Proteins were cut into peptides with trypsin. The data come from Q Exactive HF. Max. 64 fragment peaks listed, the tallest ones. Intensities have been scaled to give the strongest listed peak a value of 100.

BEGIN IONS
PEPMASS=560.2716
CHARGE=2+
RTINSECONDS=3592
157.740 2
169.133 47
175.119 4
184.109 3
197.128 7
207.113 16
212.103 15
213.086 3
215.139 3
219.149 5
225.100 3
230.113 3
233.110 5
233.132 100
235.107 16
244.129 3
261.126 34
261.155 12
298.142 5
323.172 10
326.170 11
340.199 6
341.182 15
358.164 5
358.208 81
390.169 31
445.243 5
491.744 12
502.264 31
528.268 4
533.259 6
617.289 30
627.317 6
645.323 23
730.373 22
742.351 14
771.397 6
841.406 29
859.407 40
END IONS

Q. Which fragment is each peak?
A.
- y2, 261.155
- y3, 358.208
- y4, 445.243
- y5, 502.264
- y6, 617.289
- y7, 730.373
- y8, 859.407
- b2, 261.126
- b3, 390.169
- y2-NH3, 244.129
- y3-H2O, 340.199
- y3-NH3, 341.182
- y8-H2O, 841.406
- b2-CH4SO, 197.128
- b3-CH4SO, 326.170
- a2, 233.132
- parent-CH4SO++, 528.268
- int. PN-CO, 184.109
- int. PN, 212.103

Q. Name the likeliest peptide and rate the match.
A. M[Oxidation]IEIDGSPNK, confident

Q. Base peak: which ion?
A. The signal at m/z 233.132 corresponds to a2, namely the first 2 residues (MI), charge 1+, minus CO.